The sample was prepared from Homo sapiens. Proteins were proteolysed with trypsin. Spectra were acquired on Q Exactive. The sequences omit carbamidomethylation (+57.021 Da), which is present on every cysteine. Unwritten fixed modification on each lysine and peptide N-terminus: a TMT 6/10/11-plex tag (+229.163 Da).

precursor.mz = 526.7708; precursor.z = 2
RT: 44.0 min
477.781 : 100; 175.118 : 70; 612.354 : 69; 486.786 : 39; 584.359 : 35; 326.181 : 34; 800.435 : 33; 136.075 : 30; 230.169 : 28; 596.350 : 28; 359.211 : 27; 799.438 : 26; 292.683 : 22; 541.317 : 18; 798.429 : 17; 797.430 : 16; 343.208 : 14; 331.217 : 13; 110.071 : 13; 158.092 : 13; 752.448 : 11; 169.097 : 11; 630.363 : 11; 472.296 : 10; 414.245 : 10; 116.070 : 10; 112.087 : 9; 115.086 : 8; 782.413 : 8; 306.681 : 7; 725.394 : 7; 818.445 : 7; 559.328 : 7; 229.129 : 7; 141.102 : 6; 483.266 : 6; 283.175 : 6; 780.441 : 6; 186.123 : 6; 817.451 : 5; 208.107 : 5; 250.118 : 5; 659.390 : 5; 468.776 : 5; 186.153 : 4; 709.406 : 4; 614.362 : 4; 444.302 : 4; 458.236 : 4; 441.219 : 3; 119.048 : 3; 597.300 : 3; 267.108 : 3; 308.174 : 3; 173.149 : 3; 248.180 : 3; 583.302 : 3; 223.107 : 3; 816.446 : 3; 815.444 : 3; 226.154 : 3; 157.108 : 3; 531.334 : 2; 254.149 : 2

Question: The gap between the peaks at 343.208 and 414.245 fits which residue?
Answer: The spacing of 71.037 matches alanine (A), whose residue mass is 71.037.

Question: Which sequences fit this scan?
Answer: ELS(+79.97)APAR
Confidence: almost certain, 99%
Other candidates: n/a

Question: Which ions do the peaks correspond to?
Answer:
175.12,y1
343.21,y3
414.25,y4
359.21,b1
472.30,b2
157.11,y1-H2O
158.09,y1-NH3
229.13,y2-NH3
326.18,y3-NH3
483.27,y5-H3PO4
596.35,y6-H3PO4
541.32,b3-H3PO4
612.35,b4-H3PO4
709.41,b5-H3PO4
780.44,b6-H3PO4
331.22,a1
444.30,a2
477.78,parent-H3PO4(2+)
141.10,int AP-CO
169.10,int AP
112.09,immonium R-NH3
230.17,cleaved tag

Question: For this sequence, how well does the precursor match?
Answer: Theoretical m/z 526.7706; mass error +0.4 ppm.

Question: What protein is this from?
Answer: Iron-sulfur cluster assembly enzyme ISCU (ISCU, Q9H1K1), residues 27 to 33.

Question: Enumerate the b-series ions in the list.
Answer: b1 and b2.

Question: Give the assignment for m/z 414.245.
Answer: m/z 414.245: y4, the last 4 residues (APAR), charge 1+.